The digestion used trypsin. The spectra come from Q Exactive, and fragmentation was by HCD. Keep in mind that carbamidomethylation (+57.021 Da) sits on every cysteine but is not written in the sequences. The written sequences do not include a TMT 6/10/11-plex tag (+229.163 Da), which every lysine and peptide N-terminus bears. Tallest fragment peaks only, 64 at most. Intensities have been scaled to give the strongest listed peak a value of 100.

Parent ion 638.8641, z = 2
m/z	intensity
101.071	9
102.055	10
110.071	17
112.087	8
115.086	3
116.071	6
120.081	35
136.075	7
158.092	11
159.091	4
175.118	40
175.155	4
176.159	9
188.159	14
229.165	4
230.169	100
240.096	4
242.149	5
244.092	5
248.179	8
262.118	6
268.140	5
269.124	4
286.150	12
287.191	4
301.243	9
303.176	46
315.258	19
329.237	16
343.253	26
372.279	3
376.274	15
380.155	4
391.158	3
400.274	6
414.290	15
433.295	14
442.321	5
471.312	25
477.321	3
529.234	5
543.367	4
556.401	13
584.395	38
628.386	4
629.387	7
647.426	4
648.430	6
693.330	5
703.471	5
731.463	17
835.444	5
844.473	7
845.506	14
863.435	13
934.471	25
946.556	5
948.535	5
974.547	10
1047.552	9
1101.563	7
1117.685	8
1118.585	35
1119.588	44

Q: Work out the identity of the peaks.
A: imm. Q at 101.071; imm. E at 102.055; imm. R-NH3 at 112.087; imm. F at 120.081; y1-NH3 at 158.092; y1 at 175.118; whole tag at 230.169; internal AGL at 242.149; internal NE at 244.092; internal FN at 262.118; y2-NH3 at 286.150; y2 at 303.176; a1 at 315.258; b1 at 343.253; internal FNE at 391.158; b2 at 414.290; b3 at 471.312; y4-NH3 at 529.234; a4 at 556.401; b4 at 584.395; y5 at 693.330; a5 at 703.471; b5 at 731.463; b6 at 845.506; y7 at 863.435; y8 at 934.471; a7 at 946.556; b7 at 974.547

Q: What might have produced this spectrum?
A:
1. LAGLFNEQR | 0.99

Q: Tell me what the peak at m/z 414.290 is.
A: The ion observed at m/z 414.290 is b2. It represents the first 2 residues (LA), charge 1+.

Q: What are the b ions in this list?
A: b1, b2, b3, b4, b5, b6 and b7.

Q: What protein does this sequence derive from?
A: Hypoxia up-regulated protein 1 (HYOU1, Q9Y4L1), residues 283 to 291.